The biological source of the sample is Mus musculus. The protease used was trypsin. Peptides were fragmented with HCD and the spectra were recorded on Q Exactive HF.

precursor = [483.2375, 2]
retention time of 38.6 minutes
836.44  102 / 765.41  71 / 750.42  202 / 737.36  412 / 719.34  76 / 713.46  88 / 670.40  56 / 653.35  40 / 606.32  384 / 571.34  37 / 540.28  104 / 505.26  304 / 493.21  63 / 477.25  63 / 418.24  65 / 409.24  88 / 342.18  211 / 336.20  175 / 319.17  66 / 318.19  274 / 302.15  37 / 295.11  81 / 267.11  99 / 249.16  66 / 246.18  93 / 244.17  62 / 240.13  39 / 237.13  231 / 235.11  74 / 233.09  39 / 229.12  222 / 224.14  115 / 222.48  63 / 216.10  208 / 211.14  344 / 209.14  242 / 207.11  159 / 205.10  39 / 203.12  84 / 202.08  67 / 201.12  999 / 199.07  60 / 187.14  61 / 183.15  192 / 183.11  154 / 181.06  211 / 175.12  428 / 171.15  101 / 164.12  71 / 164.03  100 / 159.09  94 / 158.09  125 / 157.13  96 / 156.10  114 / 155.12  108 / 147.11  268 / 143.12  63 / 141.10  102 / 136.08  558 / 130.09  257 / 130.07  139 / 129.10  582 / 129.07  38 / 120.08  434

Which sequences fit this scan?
{"DIMTSVSGR": 0.99}

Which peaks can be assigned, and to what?
- a2, 201.12
- y1, 175.12
- y7, 737.36
- y6, 606.32
- y5, 505.26
- b2, 229.12
- y1-NH3, 158.09
- y7-H2O, 719.34
- y3, 319.17
- y4, 418.24
- y3-NH3, 302.15

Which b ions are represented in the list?
b2.